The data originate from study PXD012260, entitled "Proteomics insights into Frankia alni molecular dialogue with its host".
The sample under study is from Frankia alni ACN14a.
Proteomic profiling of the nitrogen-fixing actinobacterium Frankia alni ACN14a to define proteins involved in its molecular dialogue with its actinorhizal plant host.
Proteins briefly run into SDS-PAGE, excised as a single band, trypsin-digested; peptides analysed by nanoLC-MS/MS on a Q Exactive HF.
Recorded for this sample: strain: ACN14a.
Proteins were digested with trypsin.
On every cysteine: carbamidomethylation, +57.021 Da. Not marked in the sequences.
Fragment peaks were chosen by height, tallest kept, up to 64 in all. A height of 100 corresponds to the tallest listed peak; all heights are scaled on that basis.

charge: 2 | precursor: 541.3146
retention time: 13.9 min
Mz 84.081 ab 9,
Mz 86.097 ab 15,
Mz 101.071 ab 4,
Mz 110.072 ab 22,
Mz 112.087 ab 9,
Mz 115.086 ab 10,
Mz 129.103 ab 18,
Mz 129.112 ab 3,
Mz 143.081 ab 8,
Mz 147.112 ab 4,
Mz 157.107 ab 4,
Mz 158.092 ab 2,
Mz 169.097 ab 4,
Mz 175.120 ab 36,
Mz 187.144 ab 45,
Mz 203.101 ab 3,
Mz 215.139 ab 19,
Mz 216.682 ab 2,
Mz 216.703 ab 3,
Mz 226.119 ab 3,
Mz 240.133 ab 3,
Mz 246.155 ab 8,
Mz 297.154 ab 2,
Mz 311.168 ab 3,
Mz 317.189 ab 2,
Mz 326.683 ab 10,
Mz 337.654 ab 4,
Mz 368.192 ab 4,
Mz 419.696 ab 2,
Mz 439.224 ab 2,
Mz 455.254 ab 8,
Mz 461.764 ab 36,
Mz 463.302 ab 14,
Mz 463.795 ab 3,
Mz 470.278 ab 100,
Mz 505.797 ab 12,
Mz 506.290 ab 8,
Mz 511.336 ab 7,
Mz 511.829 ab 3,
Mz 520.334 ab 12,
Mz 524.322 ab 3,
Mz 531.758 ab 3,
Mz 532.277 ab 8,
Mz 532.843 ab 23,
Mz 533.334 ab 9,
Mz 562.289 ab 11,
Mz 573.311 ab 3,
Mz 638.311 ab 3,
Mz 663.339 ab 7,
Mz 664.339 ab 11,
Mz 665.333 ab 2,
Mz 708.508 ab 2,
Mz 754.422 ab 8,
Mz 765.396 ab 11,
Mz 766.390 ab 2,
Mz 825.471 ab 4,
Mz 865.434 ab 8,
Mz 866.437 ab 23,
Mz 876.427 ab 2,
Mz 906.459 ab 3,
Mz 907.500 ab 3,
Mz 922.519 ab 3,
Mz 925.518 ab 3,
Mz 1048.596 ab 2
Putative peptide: AAPAGAAQLRR
Estimated probability: 99%
PTMs: none
Molecular formula: C45H80N18O13
Share of listed intensity explained: 44%
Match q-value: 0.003
Species: Frankia alni
Neutral mass: 1080.615 Da
Residues whose order the peaks leave open: A7-R10
Ions assigned:
Mz 84.081 ab 9 label none,
Mz 86.097 ab 15 label Imm-L/I,
Mz 101.071 ab 4 label Imm-Q,
Mz 110.072 ab 22 label none,
Mz 112.087 ab 9 label Imm-R-NH3,
Mz 115.086 ab 10 label a2,
Mz 129.103 ab 18 label none,
Mz 129.112 ab 3 label Imm-R,
Mz 143.081 ab 8 label b2,
Mz 147.112 ab 4 label none,
Mz 157.107 ab 4 label y1-H2O,
Mz 158.092 ab 2 label y1-NH3,
Mz 169.097 ab 4 label none,
Mz 175.120 ab 36 label y1,
Mz 187.144 ab 45 label none,
Mz 203.101 ab 3 label none,
Mz 215.139 ab 19 label none,
Mz 216.682 ab 2 label none,
Mz 216.703 ab 3 label none,
Mz 226.119 ab 3 label internal-PAG,
Mz 240.133 ab 3 label b3,
Mz 246.155 ab 8 label none,
Mz 297.154 ab 2 label internal-APAG,
Mz 311.168 ab 3 label b4,
Mz 317.189 ab 2 label none,
Mz 326.683 ab 10 label none,
Mz 337.654 ab 4 label none,
Mz 368.192 ab 4 label b5,
Mz 419.696 ab 2 label none,
Mz 439.224 ab 2 label b6,
Mz 455.254 ab 8 label none,
Mz 461.764 ab 36 label y9-NH3^2+,
Mz 463.302 ab 14 label none,
Mz 463.795 ab 3 label none,
Mz 470.278 ab 100 label y9^2+,
Mz 505.797 ab 12 label y10^2+,
Mz 506.290 ab 8 label none,
Mz 511.336 ab 7 label none,
Mz 511.829 ab 3 label none,
Mz 520.334 ab 12 label none,
Mz 524.322 ab 3 label none,
Mz 531.758 ab 3 label none,
Mz 532.277 ab 8 label none,
Mz 532.843 ab 23 label none,
Mz 533.334 ab 9 label none,
Mz 562.289 ab 11 label none,
Mz 573.311 ab 3 label none,
Mz 638.311 ab 3 label none,
Mz 663.339 ab 7 label none,
Mz 664.339 ab 11 label none,
Mz 665.333 ab 2 label none,
Mz 708.508 ab 2 label none,
Mz 754.422 ab 8 label y7-NH3,
Mz 765.396 ab 11 label none,
Mz 766.390 ab 2 label none,
Mz 825.471 ab 4 label y8-NH3,
Mz 865.434 ab 8 label none,
Mz 866.437 ab 23 label none,
Mz 876.427 ab 2 label none,
Mz 906.459 ab 3 label none,
Mz 907.500 ab 3 label b10,
Mz 922.519 ab 3 label y9-NH3,
Mz 925.518 ab 3 label none,
Mz 1048.596 ab 2 label none